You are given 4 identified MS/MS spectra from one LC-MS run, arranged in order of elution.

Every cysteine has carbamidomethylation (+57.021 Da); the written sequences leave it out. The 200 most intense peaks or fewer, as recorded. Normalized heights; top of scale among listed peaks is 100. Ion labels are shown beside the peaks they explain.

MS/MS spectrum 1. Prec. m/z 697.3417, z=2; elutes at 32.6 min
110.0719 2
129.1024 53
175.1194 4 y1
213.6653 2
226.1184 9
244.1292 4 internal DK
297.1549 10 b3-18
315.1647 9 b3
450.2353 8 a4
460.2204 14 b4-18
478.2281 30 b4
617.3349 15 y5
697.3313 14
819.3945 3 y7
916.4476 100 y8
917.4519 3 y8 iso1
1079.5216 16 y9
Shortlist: {"ADKYPSDTNVQR": "fairly confident, 90%"}
Chemical formula: C58H92N18O22
Share of listed intensity explained: 73%
Neutral mass: 1392.669 Da
Termini: one end was not made by the enzyme

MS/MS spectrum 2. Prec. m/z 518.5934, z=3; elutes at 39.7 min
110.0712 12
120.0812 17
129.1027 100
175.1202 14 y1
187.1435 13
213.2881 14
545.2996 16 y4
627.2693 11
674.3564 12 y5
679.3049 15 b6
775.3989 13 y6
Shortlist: {"GSDKYQVTEELQR selected as M+1": "fairly confident, 90%"}
Chemical formula: C65H105N19O25
Share of listed intensity explained: 30%
Neutral mass: 1552.758 Da (M+1 peak)

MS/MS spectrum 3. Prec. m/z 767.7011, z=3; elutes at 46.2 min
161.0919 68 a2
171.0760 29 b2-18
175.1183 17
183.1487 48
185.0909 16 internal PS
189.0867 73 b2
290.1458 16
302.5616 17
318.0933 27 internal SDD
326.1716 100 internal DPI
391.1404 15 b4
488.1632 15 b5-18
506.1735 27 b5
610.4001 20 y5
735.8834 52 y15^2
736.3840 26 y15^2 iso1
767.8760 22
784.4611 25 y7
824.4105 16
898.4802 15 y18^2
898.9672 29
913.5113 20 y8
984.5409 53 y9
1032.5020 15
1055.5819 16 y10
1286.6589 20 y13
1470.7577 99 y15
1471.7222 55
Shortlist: {"TSSDDPIDPSSGSAAESSPRPLK": "fairly confident, 90%"}
Chemical formula: C94H153N27O40
Share of listed intensity explained: 75%
Neutral mass: 2300.081 Da
Termini: one end was not made by the enzyme

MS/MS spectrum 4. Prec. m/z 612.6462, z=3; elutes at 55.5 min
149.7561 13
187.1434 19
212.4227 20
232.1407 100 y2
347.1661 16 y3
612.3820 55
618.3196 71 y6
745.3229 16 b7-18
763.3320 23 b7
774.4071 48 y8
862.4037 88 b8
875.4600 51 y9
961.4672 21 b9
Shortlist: {"SRPYGDSVVTGVGTIN(+0.98)GR": "fairly confident, 90%"}
Chemical formula: C77H126N24O28
Share of listed intensity explained: 80%
Neutral mass: 1834.917 Da

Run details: This one is from Microbacterium sp. Recorded for this sample: strain: Viu2A. Digestion of the proteins employed trypsin. Data were collected on Q Exactive HF.